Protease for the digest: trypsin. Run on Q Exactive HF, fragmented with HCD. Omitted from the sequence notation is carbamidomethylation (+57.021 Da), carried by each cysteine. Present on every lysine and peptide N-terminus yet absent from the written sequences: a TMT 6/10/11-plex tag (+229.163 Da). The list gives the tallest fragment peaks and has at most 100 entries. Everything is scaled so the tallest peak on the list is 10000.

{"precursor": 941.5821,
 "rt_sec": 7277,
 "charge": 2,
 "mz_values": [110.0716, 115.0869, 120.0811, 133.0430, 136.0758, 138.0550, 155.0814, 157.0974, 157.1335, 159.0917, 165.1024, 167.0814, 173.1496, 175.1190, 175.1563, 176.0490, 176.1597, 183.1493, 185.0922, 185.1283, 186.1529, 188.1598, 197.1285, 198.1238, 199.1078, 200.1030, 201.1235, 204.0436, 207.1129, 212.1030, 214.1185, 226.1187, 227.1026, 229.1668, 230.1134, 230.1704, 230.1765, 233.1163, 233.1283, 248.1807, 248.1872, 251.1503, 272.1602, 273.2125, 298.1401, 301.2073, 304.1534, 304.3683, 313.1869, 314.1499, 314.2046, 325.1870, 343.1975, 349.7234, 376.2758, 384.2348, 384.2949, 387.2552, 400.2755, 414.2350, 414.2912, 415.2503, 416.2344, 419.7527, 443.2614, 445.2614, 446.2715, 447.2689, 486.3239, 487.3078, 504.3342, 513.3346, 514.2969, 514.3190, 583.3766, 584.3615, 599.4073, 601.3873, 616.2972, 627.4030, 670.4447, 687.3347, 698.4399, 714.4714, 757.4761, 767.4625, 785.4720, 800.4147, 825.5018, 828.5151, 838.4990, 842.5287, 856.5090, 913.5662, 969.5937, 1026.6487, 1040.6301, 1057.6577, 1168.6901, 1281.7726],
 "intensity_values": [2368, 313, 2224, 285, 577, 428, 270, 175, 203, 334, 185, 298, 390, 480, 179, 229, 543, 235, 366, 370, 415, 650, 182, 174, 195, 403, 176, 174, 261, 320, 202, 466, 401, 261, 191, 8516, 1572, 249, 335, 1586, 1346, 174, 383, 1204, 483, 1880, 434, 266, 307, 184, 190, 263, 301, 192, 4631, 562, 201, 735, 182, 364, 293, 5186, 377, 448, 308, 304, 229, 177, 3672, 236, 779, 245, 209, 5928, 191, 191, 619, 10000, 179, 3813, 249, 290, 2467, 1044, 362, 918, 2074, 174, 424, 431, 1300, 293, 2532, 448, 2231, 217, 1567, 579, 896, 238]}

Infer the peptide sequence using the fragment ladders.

Precursor record: m/z 941.5821 | charge 2+ | neutral mass 1881.150 Da.

The y ladder begins at 19.018 (water plus a proton) and is read from the C-terminus:
y1 376.2758: +357.2580 = K(+229.16)
y2 504.3342: +128.0584 = Q
y3 601.3873: +97.0531 = P
y4 714.4714: +113.0841 = L/I
y5 842.5287: +128.0573 = Q
y6 913.5662: +71.0375 = A
y7 1026.6487: +113.0825 = L/I
Taking the last y ion from MH+ leaves 855.51 = an open gap

In the b series, reading runs from the N-terminus and begins at a proton (1.007):
b1 301.2073: +300.2000 = A with the terminal +229.16
b2 415.2503: +114.0430 = N
b3 514.3190: +99.0687 = V
b4 627.4030: +113.0840 = L/I
b5 698.4399: +71.0369 = A
b6 785.4720: +87.0321 = S
b7 856.5090: +71.0370 = A
b8 969.5937: +113.0847 = L/I
b9 1040.6301: +71.0364 = A
b10 1168.6901: +128.0600 = Q
b11 1281.7726: +113.0825 = L/I
Last b -> MH+ - H2O (whole peptide): 582.37 = an open gap

matched_peptide = ANVIASALAQIPQK; calculated_mass = 1881.145 Da. The mass differences alone cannot distinguish L from I.

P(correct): 99%
Interpreted peaks: 601.3873 [y3] | 230.1704 [intact tag] | 514.3190 [b3] | 415.2503 [b2] | 376.2758 [y1] | 627.4030 [b4] | 486.3239 [a3] | 856.5090 [b7] | 698.4399 [b5] | 969.5937 [b8] | 785.4720 [b6] | 301.2073 [b1] | 1040.6301 [b9] | 838.4990 [b7-H2O] | 273.2125 [a1] | 714.4714 [y4] | 767.4625 [b6-H2O] | 1168.6901 [b10] | 504.3342 [y2] | 387.2552 [a2] | 599.4073 [a4] | 226.1187 [internal-PQ] | 913.5662 [y6] | 828.5151 [a7] | 825.5018 [y5-NH3] | 200.1030 [internal-AQ] | 272.1602 [internal-IAS] | 185.1283 [internal-IA] | 757.4761 [a6] | 212.1030 [internal-ASA-H2O] | 313.1869 [internal-LAQ] | 343.1975 [internal-IASA] | 842.5287 [y5] | 670.4447 [a5] | 1281.7726 [b11] | 487.3078 [y2-NH3] | 1026.6487 [y7] | 157.1335 [internal-IA-CO] | 214.1185 [internal-NV] | 230.1134 [internal-ASA] | 583.3766 [y3-H2O] | 584.3615 [y3-NH3] | 198.1238 [internal-PQ-CO]